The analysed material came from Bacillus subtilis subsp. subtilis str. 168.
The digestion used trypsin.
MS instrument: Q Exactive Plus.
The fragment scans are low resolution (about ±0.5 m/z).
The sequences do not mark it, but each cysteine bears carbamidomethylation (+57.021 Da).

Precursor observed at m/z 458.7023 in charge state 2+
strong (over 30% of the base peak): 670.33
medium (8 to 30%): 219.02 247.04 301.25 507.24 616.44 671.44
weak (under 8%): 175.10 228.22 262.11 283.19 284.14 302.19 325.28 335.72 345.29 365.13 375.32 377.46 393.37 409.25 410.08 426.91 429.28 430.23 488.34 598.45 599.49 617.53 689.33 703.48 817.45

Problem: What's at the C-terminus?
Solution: Arginine (R).

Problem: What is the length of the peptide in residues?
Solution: Number of residues: 7.

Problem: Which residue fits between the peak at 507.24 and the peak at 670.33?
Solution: Delta = 163.09; match: tyrosine (Y) (residue mass 163.06).

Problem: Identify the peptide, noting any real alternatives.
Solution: VFYGCDR
How sure: 95%
Other contenders: none close

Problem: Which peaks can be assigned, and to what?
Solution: 507.24 y4, 670.33 y5, 335.72 y5++, 817.45 y6, 409.25 y6++, 247.04 b2, 219.02 a2, 671.44 y5 13C

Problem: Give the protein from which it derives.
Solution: DNA topoisomerase 1 (topA, P39814), residues 637 to 643.